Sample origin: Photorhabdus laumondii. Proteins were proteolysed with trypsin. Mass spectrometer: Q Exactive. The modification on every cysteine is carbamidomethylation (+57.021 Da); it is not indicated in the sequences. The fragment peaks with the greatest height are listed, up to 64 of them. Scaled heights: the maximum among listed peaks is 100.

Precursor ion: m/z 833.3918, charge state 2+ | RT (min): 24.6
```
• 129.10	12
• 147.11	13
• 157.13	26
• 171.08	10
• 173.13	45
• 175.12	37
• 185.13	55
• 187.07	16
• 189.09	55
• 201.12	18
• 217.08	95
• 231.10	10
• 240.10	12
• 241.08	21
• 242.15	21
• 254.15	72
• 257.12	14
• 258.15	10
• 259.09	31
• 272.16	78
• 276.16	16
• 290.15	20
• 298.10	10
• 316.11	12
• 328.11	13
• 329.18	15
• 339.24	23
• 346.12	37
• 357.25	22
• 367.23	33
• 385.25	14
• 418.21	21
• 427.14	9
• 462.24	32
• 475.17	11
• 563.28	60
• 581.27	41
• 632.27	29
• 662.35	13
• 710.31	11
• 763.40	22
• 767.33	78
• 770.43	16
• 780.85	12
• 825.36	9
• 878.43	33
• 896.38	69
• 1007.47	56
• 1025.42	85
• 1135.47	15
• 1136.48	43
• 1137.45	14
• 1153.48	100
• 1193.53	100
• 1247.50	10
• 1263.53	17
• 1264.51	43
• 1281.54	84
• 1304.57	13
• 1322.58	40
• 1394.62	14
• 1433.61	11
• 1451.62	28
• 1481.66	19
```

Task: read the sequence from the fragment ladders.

The precursor is at m/z 833.3918, its charge is 2+, and its neutral mass is 1664.769 Da.

The y series is read from the C-terminus and starts from water plus a proton (19.018):
y1 175.12: +156.10 = R
y2 290.15: +115.03 = D
y3 418.21: +128.06 = Q
y4 581.27: +163.06 = Y
y5 710.31: +129.04 = E
y6 767.33: +57.02 = G
y7 896.38: +129.05 = E
y8 1025.42: +129.04 = E
y9 1153.48: +128.06 = Q
y10 1281.54: +128.06 = Q
y11 1394.62: +113.08 = L/I
y12 1481.66: +87.04 = S
Last y -> MH+ (whole peptide): 184.12 = perhaps A + L/I (order unknown)

b ladder from the N-terminus, baseline proton = 1.007:
b2 185.13: +184.12 = perhaps A + L/I (order unknown)
b3 272.16: +87.03 = S
b4 385.25: +113.09 = L/I

What the steps support is <184.12>SLQQEEGEYQDR; they leave the rest open. Read L as L or I.

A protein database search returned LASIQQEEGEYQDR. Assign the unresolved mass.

184.12 Da is LA, whose residues add up to 184.121.
Its calculated mass is 1664.764 Da, and the precursor gives 1664.769.

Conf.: 99%
Annotation:
- 157.13: a2
- 173.13: internal SI-CO
- 175.12: y1
- 185.13: b2
- 187.07: internal EG
- 201.12: internal SI
- 231.10: internal EE-CO
- 241.08: internal EE-H2O
- 242.15: internal IQ
- 254.15: b3-H2O
- 257.12: internal QQ
- 259.09: internal EE
- 272.16: b3
- 290.15: y2
- 298.10: internal EEG-H2O
- 316.11: internal EEG
- 329.18: internal SIQ
- 357.25: a4
- 367.23: b4-H2O
- 385.25: b4
- 418.21: y3
- 581.27: y4
- 632.27: y10-H2O²⁺
- 710.31: y5
- 767.33: y6
- 896.38: y7
- 1025.42: y8
- 1135.47: y9-H2O
- 1153.48: y9
- 1263.53: y10-H2O
- 1264.51: y10-NH3
- 1281.54: y10
- 1394.62: y11
- 1481.66: y12